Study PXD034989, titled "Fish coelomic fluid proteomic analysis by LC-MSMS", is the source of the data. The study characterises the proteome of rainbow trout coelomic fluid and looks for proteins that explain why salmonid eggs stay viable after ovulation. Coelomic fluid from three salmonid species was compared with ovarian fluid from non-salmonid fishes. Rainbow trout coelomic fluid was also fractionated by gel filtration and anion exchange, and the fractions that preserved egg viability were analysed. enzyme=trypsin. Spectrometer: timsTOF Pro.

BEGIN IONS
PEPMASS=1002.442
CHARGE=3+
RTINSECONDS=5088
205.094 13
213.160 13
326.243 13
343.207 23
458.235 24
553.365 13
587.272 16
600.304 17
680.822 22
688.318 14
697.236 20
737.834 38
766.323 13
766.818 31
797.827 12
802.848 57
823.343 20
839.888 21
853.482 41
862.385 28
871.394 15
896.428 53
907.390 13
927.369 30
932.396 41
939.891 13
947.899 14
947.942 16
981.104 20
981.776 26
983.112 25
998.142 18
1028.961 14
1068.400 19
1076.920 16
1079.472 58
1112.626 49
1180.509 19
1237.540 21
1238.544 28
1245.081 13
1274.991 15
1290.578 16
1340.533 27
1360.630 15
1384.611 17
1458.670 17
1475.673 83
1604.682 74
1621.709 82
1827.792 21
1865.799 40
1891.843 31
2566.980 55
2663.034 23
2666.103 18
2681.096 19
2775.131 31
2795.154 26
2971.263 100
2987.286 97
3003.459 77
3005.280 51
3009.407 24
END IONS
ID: VIILNNWEM[Oxidation]C[Carbamidomethyl]ANM[Oxidation]FGTFEDTEDPAR
Confidence in the match: 0.99
PTMs: oxidation on M9, carbamidomethylation on C10 and oxidation on M13
Calculated monoisotopic mass: 3004.3041 Da
Backbone bonds with an ion: 16 of 24
Measured neutral mass: 3004.304 Da
Assigned peaks: {"213.160": "b2", "326.243": "b3", "343.207": "y3", "458.235": "y4", "553.365": "b5", "587.272": "y5", "688.318": "y6", "766.323": "y13++", "823.343": "y14++", "853.482": "b7", "932.396": "y8", "981.104": "precursor-CH4SO+++", "1068.400": "y18-NH3++", "1076.920": "y18++", "1079.472": "y9", "1180.509": "y10", "1237.540": "y11", "1238.544": "y11 isotope", "1274.991": "y21-H2O++", "1340.533": "y22++", "1360.630": "b11", "1384.611": "y12", "1604.682": "b13-NH3", "1621.709": "b13", "2566.980": "y21", "2663.034": "y22-NH3", "2775.131": "y23-H2O"}